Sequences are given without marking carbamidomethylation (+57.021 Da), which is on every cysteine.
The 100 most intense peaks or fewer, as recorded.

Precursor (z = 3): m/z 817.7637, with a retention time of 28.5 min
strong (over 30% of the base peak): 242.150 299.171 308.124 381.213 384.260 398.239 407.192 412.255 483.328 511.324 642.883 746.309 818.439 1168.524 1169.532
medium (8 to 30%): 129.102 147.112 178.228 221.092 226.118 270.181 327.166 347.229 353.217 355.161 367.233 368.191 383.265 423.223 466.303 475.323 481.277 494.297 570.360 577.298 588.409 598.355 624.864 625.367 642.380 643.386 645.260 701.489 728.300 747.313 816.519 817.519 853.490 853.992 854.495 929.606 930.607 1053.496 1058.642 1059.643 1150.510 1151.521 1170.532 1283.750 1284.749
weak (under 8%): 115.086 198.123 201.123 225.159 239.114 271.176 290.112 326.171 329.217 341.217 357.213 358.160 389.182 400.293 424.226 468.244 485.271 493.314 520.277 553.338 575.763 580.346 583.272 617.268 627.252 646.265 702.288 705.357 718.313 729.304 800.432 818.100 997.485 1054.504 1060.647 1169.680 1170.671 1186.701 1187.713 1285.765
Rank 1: GDSFTHTPPLDPQELDILKTVK, probability 99%
Calculated monoisotopic mass: 2450.2693 Da
Precursor mass error: -0.0 ppm
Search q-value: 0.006
Protein: Epidermal growth factor receptor (EGFR, P00533)
Position in protein: 378-399
Protein's organism: Homo sapiens
Stretches of unproven order: G1-H6, P8-L10, L15-D16, T20-V21
Fragment ions: {"147.112": "y1", "347.229": "y3", "475.323": "y4", "588.409": "y5", "701.489": "y6", "929.606": "y8", "1058.642": "y9", "1186.701": "y10", "1283.750": "y11", "642.380": "y11++", "853.490": "y15++", "645.260": "b6", "746.309": "b7", "1053.496": "b10", "1168.524": "b11", "129.102": "y1-H2O", "329.217": "y3-H2O", "1169.680": "y10-NH3", "627.252": "b6-H2O", "728.300": "b7-H2O", "1150.510": "b11-H2O", "575.763": "b11-H2O++", "617.268": "a6", "718.313": "a7", "326.171": "int(PLD)", "355.161": "int(PQE)", "358.160": "int(ELD)", "423.223": "int(PPLD)", "468.244": "int(PQEL)", "520.277": "int(PPLDP)", "583.272": "int(PQELD)", "424.226": "int(PPLD) iso1", "642.883": "y11++ iso1", "643.386": "y11++ iso2", "646.265": "b6 iso1", "729.304": "b7-H2O iso1", "747.313": "b7 iso1", "853.992": "y15++ iso1", "854.495": "y15++ iso2", "930.607": "y8 iso1", "1054.504": "b10 iso1", "1059.643": "y9 iso1", "1060.647": "y9 iso2", "1151.521": "b11-H2O iso1", "1169.532": "b11 iso1", "1170.532": "b11 iso2", "1187.713": "y10 iso1", "1284.749": "y11 iso1"}

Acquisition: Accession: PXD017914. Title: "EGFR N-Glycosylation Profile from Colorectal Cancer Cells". Sample: Homo sapiens. Experimental condition: material: EGFR immunoprecipitate from colorectal cancer cells (in-gel digest); extract: EGFR immunoprecipitation, ~170 kDa gel band. Protease for the digest: trypsin. The fragmentation method was HCD, and the measurements were made on Orbitrap Fusion.